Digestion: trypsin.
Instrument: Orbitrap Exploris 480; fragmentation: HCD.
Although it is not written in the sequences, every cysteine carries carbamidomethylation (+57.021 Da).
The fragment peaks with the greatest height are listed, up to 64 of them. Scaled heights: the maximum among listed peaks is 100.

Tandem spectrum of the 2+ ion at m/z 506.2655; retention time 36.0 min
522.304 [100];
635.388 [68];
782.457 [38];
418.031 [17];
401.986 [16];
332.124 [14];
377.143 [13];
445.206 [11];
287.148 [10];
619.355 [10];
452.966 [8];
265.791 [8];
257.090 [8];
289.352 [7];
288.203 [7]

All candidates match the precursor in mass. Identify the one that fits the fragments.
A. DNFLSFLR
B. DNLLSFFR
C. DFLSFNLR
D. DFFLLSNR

A - DNFLSFLR.

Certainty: 99%
Ions assigned: 288.203 -> y2; 377.143 -> b3; 522.304 -> y4; 635.388 -> y5; 782.457 -> y6